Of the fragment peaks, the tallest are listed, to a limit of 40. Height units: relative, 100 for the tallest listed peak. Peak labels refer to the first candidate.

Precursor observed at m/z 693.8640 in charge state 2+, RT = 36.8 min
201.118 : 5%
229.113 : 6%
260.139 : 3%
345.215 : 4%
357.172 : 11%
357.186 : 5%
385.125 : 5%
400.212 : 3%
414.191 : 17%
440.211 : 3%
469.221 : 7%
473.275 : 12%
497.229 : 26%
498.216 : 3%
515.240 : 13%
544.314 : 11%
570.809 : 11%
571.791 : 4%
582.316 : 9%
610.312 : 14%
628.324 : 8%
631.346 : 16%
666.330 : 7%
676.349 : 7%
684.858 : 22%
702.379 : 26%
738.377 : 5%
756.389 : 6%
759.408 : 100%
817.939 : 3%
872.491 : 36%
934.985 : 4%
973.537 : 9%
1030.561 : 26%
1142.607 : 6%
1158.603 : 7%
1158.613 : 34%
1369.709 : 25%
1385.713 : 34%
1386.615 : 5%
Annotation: y3+ (345.215); y4+ (473.275); y5+ (544.314); y6+ (631.346); y7+ (702.379); y8+ (759.408); y9+ (872.491); y10+ (973.537); y11+ (1030.561); y12+ (1158.613); b2+ (229.113); b3+ (357.172); b4+ (414.191); b5+ (515.240); b6+ (628.324); b8+ (756.389); y12-H2O++ (570.809); b5-H2O+ (497.229); b5-NH3+ (498.216); b6-H2O+ (610.312); b8-H2O+ (738.377); a2+ (201.118); p-H2O++ (684.858); int(IQGT) (400.212)
Candidate: DIQGTIGASAQIGR
Conf.: almost certain, 99%
Also possible: none in contention
Modified residues: none | Molecular formula: C57H99N19O21 | Explained intensity: 76% | Peptide ends: one end was not made by the enzyme

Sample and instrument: Proteins were cut into peptides with trypsin.